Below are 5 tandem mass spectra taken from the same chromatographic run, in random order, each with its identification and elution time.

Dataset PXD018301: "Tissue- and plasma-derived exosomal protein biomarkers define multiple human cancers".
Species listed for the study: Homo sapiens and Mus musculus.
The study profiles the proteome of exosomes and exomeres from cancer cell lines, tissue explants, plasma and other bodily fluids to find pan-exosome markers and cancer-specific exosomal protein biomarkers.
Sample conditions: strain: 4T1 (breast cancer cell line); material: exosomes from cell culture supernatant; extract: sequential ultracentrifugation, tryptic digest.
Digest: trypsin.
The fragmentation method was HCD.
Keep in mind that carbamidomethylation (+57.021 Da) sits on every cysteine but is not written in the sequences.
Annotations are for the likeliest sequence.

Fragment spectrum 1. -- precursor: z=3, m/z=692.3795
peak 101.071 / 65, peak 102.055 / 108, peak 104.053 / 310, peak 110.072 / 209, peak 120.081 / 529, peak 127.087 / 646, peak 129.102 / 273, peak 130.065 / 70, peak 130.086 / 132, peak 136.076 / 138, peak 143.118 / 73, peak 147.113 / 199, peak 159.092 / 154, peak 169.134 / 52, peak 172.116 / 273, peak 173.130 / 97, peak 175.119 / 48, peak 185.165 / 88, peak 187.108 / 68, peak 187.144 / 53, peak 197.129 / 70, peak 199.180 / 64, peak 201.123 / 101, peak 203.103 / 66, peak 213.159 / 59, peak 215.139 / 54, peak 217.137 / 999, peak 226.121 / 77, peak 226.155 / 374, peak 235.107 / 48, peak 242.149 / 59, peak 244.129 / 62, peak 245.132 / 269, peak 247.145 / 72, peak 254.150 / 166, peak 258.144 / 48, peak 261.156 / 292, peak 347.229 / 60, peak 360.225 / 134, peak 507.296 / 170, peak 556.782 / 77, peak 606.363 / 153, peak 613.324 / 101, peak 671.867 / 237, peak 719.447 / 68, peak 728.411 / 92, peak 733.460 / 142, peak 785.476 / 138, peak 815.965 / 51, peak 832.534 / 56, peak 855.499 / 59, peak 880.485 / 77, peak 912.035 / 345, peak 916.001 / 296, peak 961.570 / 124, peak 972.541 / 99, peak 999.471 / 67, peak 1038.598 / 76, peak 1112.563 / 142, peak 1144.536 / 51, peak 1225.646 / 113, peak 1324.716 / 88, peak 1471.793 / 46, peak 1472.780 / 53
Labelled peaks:
102.055: imm E
104.053: imm M
120.081: imm F
129.102: y1-H2O
130.086: y1-NH3
147.113: y1
185.165: int. VL-CO
213.159: int. VL
217.137: a2
244.129: y2-NH3
245.132: b2
247.145: int. VF
254.150: y4 2+
261.156: y2
360.225: y3
507.296: y4
606.363: y5
719.447: y6
815.965: y14 2+
832.534: y7
880.485: y15 2+
916.001: y16 2+
972.541: y17 2+
1144.536: b10
Potential peptides:
  MLAEDELRDAVLLVFVNK (prob. 99%)
Recorded at 89.6 min

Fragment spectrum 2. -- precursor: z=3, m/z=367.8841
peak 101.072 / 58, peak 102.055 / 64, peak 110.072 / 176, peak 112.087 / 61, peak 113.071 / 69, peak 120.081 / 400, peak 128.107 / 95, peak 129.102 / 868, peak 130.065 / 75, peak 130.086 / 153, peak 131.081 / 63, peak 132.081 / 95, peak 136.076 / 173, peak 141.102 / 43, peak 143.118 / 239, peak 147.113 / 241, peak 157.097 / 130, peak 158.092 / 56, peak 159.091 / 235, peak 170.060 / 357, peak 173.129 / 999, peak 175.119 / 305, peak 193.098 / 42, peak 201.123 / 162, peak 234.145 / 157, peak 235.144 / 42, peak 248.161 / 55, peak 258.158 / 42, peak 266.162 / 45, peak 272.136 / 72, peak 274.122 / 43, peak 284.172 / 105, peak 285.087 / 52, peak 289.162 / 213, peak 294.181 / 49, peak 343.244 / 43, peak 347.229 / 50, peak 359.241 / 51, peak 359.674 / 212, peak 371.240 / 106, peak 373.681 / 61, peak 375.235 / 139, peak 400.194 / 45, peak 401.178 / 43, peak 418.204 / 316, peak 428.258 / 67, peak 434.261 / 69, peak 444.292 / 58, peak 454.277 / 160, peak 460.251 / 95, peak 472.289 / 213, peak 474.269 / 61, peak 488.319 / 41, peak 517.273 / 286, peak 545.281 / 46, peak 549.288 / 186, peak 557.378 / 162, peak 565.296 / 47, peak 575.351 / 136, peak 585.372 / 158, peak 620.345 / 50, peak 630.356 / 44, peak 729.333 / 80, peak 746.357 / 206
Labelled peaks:
102.055: imm E
112.087: imm R-NH3
158.092: y1-NH3
175.119: y1
258.158: b2
272.136: y2-NH3
289.162: y2
343.244: a3
371.240: b3
400.194: y3-H2O
401.178: y3-NH3
418.204: y3
444.292: a4
454.277: b4-H2O
472.289: b4
517.273: y4
557.378: a5
585.372: b5
630.356: y5
Potential peptides:
  RTLTLVENR (prob. 99%)
Recorded at 23.7 min

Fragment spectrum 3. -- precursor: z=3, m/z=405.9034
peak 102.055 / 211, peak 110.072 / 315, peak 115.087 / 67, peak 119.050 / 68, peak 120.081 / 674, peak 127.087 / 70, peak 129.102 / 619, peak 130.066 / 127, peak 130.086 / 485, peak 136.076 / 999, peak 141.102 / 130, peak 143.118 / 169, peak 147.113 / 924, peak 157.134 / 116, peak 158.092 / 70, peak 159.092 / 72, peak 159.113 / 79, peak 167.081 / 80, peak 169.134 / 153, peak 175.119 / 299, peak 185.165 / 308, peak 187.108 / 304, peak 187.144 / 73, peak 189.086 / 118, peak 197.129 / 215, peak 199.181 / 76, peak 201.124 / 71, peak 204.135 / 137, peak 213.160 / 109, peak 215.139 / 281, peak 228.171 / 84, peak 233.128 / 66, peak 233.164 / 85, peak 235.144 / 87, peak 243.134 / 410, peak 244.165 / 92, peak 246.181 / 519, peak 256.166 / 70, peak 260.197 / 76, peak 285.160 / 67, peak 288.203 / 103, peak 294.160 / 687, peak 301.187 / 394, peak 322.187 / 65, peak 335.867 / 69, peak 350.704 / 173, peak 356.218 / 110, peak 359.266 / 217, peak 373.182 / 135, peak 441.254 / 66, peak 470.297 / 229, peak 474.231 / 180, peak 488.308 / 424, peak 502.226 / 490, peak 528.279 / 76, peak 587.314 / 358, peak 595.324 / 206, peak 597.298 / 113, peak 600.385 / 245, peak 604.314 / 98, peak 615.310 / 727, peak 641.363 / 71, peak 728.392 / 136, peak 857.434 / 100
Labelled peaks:
102.055: imm E
129.102: y1-H2O
130.086: y1-NH3
147.113: y1
189.086: a2
228.171: y2-H2O
246.181: y2
356.218: int. ELL
359.266: y3
373.182: b3
470.297: y4-H2O
474.231: a4
488.308: y4
502.226: b4
528.279: int. EREL
587.314: a5
597.298: b5-H2O
615.310: b5
728.392: b6
857.434: b7
Potential peptides:
  SERELLEIVK (prob. 99%)
Recorded at 38.2 min

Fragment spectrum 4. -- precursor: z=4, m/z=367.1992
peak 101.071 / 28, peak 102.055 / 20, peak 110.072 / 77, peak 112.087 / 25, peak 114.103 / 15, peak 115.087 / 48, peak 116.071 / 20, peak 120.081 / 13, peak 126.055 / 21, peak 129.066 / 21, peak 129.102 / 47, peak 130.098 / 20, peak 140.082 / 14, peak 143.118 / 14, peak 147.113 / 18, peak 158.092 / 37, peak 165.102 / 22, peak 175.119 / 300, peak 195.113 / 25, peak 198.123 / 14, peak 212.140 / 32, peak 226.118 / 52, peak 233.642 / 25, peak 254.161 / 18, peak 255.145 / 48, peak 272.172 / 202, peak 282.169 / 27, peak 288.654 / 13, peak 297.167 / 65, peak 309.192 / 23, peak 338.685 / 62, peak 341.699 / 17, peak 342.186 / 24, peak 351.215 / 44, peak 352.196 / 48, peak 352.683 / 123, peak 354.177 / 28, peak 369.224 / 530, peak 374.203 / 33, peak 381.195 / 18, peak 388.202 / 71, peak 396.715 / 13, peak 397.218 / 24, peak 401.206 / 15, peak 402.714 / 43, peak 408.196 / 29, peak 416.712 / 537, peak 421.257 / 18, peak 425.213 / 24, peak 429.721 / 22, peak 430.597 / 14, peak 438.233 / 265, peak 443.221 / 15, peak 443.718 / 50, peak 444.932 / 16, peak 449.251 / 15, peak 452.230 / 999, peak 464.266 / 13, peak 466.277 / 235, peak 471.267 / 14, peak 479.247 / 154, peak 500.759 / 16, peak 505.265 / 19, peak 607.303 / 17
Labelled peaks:
101.071: imm Q
110.072: imm H
112.087: imm R-NH3
129.066: int. AG
158.092: a2
175.119: y1
195.113: int. PP
198.123: int. PQ-CO
226.118: int. PQ
233.642: y4 2+
254.161: y2-H2O
255.145: y2-NH3
272.172: y2
282.169: y5 2+
288.654: b5 2+
342.186: b3
351.215: y3-H2O
352.196: y3-NH3
352.683: b6 2+
354.177: int. PQAG
369.224: y3
388.202: b7 2+
408.196: b8-NH3 2+
416.712: b8 2+
425.213: int. PQAGA
443.221: b9-H2O 2+
443.718: b9-NH3 2+
449.251: y4-NH3
452.230: b9 2+
466.277: y4
479.247: b4
500.759: b10 2+
Potential peptides:
  GQRHPQAGAPPPPR (prob. 99%)
Recorded at 19.8 min

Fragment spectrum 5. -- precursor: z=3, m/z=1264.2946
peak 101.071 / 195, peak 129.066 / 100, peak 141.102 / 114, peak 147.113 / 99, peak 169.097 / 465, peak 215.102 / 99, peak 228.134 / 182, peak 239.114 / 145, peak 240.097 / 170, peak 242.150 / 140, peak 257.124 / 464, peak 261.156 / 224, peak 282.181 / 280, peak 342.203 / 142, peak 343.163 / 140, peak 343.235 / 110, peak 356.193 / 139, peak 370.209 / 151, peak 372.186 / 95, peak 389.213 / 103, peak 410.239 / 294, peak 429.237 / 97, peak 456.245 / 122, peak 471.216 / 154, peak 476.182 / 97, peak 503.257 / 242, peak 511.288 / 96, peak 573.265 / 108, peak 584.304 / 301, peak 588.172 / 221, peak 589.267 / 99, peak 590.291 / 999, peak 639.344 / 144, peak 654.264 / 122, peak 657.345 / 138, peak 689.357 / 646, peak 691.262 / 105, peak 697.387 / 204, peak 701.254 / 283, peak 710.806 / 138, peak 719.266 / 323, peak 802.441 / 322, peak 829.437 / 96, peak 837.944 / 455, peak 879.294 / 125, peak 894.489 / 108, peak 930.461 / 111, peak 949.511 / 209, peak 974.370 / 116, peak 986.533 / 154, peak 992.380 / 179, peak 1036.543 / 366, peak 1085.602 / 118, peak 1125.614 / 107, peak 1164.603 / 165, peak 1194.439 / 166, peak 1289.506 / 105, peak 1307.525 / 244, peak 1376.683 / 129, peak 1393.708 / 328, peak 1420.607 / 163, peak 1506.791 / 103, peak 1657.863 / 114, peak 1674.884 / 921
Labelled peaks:
101.071: imm Q
141.102: int. PA-CO
147.113: y1
169.097: int. PA
215.102: int. DV
228.134: int. VQ
242.150: int. QL
257.124: int. QQ
261.156: y2
282.181: int. LPA
342.203: int. DLI
343.163: int. DVQ
356.193: int. VQQ
370.209: int. QQL
372.186: y3-NH3
389.213: y3
410.239: int. QLPA
429.237: int. ISDL
456.245: int. LDVQ
471.216: int. DVQQ
476.182: int. CISD
503.257: y4
511.288: int. PAIQT
573.265: y5-NH3
588.172: b6-H2O
590.291: y5
639.344: int. PAIQTQ
689.357: y6
701.254: b7-H2O
719.266: b7
802.441: y7
829.437: y15-NH3 2+
837.944: y15 2+
879.294: b8
894.489: y16 2+
949.511: y8
974.370: b9-H2O
992.380: b9
1036.543: y9
1164.603: y10
1194.439: b11
1289.506: b12-H2O
1307.525: b12
1376.683: y12-NH3
1393.708: y12
1420.607: b13
1506.791: y13
1657.863: y15-NH3
1674.884: y15
Potential peptides:
  ECGSDGICISDLILDVQQLPAIQTQSFIVSNQNK (prob. 99%)
Recorded at 95.2 min